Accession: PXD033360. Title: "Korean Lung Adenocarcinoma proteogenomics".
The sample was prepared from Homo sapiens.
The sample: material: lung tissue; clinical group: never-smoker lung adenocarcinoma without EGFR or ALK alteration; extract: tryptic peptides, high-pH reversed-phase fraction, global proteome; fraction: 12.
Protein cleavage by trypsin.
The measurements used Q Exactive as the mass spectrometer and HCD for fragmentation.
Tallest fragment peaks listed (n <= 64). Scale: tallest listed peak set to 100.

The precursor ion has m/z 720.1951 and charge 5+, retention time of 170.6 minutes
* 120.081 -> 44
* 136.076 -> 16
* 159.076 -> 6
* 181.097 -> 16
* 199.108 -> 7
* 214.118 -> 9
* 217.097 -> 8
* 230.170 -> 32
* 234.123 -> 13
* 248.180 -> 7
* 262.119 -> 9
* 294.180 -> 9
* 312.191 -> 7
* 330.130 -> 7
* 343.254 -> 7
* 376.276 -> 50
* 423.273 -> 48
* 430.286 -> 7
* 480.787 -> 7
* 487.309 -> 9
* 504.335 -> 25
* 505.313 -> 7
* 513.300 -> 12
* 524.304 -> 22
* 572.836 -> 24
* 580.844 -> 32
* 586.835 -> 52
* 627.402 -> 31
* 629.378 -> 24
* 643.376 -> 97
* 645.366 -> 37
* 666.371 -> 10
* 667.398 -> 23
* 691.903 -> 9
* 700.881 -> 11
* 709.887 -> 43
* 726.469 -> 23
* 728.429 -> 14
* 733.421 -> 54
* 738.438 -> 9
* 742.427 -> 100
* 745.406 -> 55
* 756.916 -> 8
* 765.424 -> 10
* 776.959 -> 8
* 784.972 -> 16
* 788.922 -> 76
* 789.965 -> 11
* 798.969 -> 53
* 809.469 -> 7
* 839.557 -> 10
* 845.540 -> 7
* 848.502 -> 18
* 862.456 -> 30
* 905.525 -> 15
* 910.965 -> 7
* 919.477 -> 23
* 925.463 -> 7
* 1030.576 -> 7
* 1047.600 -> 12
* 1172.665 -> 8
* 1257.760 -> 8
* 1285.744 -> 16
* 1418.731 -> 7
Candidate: [+229.1629]-SIIM[+15.9949]RENFIPTIVNFSAEEISDAIREK[+229.1629]
Certainty: confident
Runners-up: none
Molecular formula: C154[13C]8H264N38[15N]2O49S
Theoretical neutral mass: 3595.9326 Da
Precursor error: +1.8 ppm
Intensity explained: 45%
Bonds covered: 13 of 26
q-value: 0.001
Protein: Cytoplasmic dynein 1 heavy chain 1 (DYNC1H1, Q14204)
Measured neutral mass: 3595.939 Da
Stretches of unproven order: S1-I2, I3-V13, A23-R25
Assigned peaks:
F immonium: 120.081
intact tag: 230.170
internal IPT-18: 294.180
internal IPT: 312.191
internal AEE: 330.130
y1: 376.276
y5^2: 423.273
b2: 430.286
y6^2: 480.787
y2-18: 487.309
y2: 505.313
y7^2: 524.304
y8^2: 580.844
y9^2: 645.366
b9-18^2: 666.371
y10-18^2: 700.881
y10^2: 709.887
y11^2: 745.406
b11-18^2: 765.424
y12^2: 788.922
y5: 845.540
y13^2: 862.456
y14-17^2: 910.965
y14^2: 919.477
y7-17: 1030.576
y7: 1047.600
b8-64: 1172.665
b9-64: 1285.744